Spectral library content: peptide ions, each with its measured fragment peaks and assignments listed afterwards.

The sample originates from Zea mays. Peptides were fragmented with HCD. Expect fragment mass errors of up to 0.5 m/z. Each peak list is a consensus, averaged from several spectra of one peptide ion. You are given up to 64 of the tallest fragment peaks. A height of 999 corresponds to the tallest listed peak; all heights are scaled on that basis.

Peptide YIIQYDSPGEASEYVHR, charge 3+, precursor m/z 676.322
129.44 / 103
132.09 / 87
135.96 / 773 [immonium Y]
159.19 / 128
175.15 / 294 [y1+]
202.16 / 94
215.22 / 84
242.23 / 291
247.18 / 94
249.20 / 999 [a2+]
250.15 / 128
272.17 / 100
277.20 / 472 [b2+]
279.23 / 98
284.20 / 153
312.22 / 176 [y2+]
355.23 / 135
373.26 / 96
390.23 / 99 [b3+]
411.36 / 144 [y3+]
477.31 / 101
533.47 / 86
564.05 / 106
572.99 / 764 [y10++]
574.37 / 341 [y4+]
575.43 / 105 [y4+ isotope]
578.42 / 127
579.43 / 133
601.59 / 130
607.48 / 98 [y11-H2O++]
616.47 / 252 [y11++]
667.54 / 123
678.48 / 157
703.46 / 150 [y5+]
755.39 / 124 [y13++]
756.01 / 103
790.51 / 451 [y6+]
791.52 / 151 [y6+ isotope]
792.51 / 145
793.49 / 232
810.71 / 330
811.59 / 120
861.55 / 413 [y7+]
862.55 / 154 [y7+ isotope]
907.52 / 221
908.53 / 500
909.52 / 125
978.56 / 173
979.55 / 490
980.55 / 134
990.46 / 140 [y8+]
1047.58 / 265 [y9+]
1048.59 / 111 [y9+ isotope]
1079.56 / 214
1080.58 / 825
1081.59 / 191
1144.62 / 596 [y10+]
1145.62 / 271 [y10+ isotope]
1231.62 / 217 [y11+]
1232.64 / 113 [y11+ isotope]
1346.70 / 157 [y12+]
1347.67 / 83 [y12+ isotope]
1509.72 / 124 [y13+]
1510.82 / 82 [y13+ isotope]
ID confidence: very strong

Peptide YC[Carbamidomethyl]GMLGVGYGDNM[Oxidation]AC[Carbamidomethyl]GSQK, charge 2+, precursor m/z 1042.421
129.38 / 177
135.94 / 456
181.11 / 275
204.20 / 105
218.23 / 106
235.15 / 124
290.23 / 331
302.23 / 100
324.16 / 159 [b2+]
331.13 / 105
349.13 / 546
350.19 / 98
362.36 / 120 [y3+]
381.12 / 999 [b3+]
382.23 / 128 [b3+ isotope]
401.26 / 99 [y4-H2O+]
419.34 / 321 [y4+]
435.22 / 108
436.17 / 345
458.38 / 132
462.29 / 221
467.30 / 168
484.24 / 122 [a4+]
512.21 / 212 [b4+]
549.31 / 100
566.37 / 109
579.35 / 430 [y5+]
580.31 / 189 [y5+ isotope]
590.34 / 103
597.33 / 141 [a5+]
606.38 / 132
618.32 / 106
630.19 / 99
650.33 / 380 [y6+]
661.64 / 139
668.41 / 103
701.87 / 99 [y13++]
733.52 / 136
753.38 / 104 [a7+]
797.43 / 117 [y7+]
847.36 / 244
911.53 / 217 [y8+]
944.73 / 115
946.68 / 112
1019.47 / 302
1020.56 / 134
1026.45 / 103 [y9+]
1083.48 / 463 [y10+]
1084.45 / 145 [y10+ isotope]
1182.59 / 170
1239.55 / 945
1240.55 / 306
1246.51 / 161 [y11+]
1247.46 / 102 [y11+ isotope]
1303.58 / 879 [y12+]
1304.63 / 354 [y12+ isotope]
1338.72 / 178
1395.62 / 624
1396.60 / 157
1402.68 / 182 [y13+]
1459.70 / 420 [y14+]
1460.64 / 258 [y14+ isotope]
1508.81 / 194
1572.81 / 152 [y15+]
ID confidence: very strong

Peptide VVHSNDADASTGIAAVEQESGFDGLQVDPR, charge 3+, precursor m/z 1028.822
129.31 / 94
136.05 / 49
143.14 / 53
147.16 / 48
175.10 / 147 [y1+]
183.17 / 48
201.27 / 56
240.13 / 50
244.24 / 48
258.14 / 59
272.23 / 999 [y2+]
273.19 / 142
387.33 / 77 [y3+]
489.57 / 52
499.43 / 46
517.37 / 104
531.34 / 50
559.97 / 59
568.81 / 66
578.40 / 48
614.43 / 68 [y5+]
616.41 / 46
620.46 / 48
634.59 / 50
652.39 / 71 [b6+]
656.43 / 45
661.36 / 55
670.50 / 79
696.82 / 55
705.59 / 60
723.50 / 56 [b7+]
755.84 / 46
784.54 / 81 [y7+]
785.55 / 48 [y7+ isotope]
838.58 / 103 [y15++ or b8+]
874.61 / 60
883.54 / 49 [b18++]
899.61 / 104 [y8+]
900.64 / 63 [y8+ isotope]
909.57 / 97 [b9+ or y17++]
910.50 / 59
917.07 / 45
933.54 / 47
996.47 / 66 [b10+]
1046.45 / 83 [y9+]
1103.67 / 122 [y10+]
1104.68 / 81 [y10+ isotope]
1118.66 / 96
1134.80 / 52
1136.62 / 51 [b12-H2O+]
1154.61 / 86 [b12+]
1155.77 / 85
1190.62 / 153 [y11+]
1191.70 / 83 [y11+ isotope]
1239.84 / 46
1267.61 / 106 [b13+]
1268.75 / 53 [b13+ isotope]
1319.74 / 57 [y12+]
1338.79 / 59 [b14+]
1339.69 / 58 [b14+ isotope]
1409.82 / 75 [b15+]
1410.78 / 67 [b15+ isotope]
1508.93 / 75 [b16+]
1576.89 / 54 [y14+]
ID confidence: very strong